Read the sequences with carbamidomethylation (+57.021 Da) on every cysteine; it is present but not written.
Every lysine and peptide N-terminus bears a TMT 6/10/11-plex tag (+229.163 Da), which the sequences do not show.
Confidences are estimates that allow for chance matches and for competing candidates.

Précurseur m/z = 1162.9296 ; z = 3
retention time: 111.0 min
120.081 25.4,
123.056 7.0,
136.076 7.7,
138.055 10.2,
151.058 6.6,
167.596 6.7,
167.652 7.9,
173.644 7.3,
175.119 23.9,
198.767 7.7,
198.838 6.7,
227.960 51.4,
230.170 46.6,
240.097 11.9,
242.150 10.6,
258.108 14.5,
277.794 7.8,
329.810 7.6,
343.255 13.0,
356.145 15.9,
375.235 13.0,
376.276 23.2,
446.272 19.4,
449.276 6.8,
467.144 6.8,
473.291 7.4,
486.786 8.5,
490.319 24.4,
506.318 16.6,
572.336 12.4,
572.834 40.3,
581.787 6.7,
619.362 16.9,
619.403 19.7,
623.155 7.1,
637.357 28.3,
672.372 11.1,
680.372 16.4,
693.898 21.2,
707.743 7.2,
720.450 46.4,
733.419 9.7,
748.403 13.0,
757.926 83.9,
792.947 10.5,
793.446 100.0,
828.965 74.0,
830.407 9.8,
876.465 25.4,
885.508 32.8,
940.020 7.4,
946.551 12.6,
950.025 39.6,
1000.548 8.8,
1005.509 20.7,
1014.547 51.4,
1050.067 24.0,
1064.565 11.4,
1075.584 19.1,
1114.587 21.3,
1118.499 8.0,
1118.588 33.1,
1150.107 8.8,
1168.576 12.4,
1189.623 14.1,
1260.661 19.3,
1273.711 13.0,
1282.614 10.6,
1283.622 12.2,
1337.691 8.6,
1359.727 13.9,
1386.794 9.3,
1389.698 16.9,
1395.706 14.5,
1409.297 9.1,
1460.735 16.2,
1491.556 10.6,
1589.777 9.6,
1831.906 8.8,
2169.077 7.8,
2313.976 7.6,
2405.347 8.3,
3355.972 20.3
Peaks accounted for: y1 = 175.119 | y3 = 375.235 | y4 = 446.272 | y7 = 733.419 | y10 = 1168.576 | y11 = 1282.614 | y12 = 1395.706 | b1 = 343.255 | b2 = 506.318 | b3 = 619.403 | b4 = 720.450 | b6 = 946.551 | b7 = 1075.584 | b10 = 1359.727 | imm F = 120.081 | imm Y = 136.076 | cleaved tag = 230.170 | y11 13C = 1283.622
Top hit: LYITPEEINGLAGESFQLNCQFTSVASLR (prob. 98%)
Modified residues: only the fixed ones | Formula: C152[13C]4H245N38[15N]O49S | Calculated mass: 3485.7704 Da | Precursor error: -1.0 ppm | Share of listed intensity explained: 22% | Precursor neutral mass: 3485.767 Da

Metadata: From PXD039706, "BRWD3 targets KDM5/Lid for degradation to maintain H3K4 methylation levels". The sample material stems from Drosophila melanogaster. Experimental condition: material: embryos; time: 18-24 h after egg laying; extract: anti-HA immunoprecipitation; mixed conditions: BRWD3-HA IP and Oregon-R control IP, 3 replicates each. The enzyme used for digestion was trypsin. Note that the data were acquired on Orbitrap Fusion with HCD fragmentation.